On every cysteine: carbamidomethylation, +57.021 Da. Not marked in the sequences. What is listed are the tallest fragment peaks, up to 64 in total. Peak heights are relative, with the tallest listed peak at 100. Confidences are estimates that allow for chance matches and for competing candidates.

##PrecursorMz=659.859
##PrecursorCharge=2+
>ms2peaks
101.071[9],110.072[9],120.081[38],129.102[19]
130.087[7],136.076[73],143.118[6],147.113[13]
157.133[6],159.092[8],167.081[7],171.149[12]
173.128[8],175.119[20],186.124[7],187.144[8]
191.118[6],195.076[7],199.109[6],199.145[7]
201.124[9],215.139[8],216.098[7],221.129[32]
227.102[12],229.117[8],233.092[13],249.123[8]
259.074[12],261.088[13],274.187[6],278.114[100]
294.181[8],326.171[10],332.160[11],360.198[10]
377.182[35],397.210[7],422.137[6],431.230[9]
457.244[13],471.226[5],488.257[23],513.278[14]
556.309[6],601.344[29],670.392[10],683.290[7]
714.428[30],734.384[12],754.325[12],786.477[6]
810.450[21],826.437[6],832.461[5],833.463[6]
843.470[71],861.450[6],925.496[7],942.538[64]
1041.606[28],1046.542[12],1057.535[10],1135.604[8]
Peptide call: no confident match

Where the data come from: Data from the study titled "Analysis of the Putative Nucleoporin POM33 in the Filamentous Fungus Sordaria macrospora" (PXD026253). This one is from Sordaria macrospora. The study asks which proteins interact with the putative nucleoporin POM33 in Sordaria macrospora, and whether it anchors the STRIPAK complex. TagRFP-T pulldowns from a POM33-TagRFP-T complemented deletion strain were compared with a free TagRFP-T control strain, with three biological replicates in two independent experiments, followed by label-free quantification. Experimental condition: material: mycelium; medium: biomalt maize medium (BMM), liquid; time: 3 days growth; extract: anti-TagRFP-T pulldown, in-gel tryptic digest. Digestion enzyme: trypsin. Tandem mass spectra were obtained on Q Exactive HF. The peak lists were processed by MaxQuant, which moves fragments of known charge to their 1+ m/z.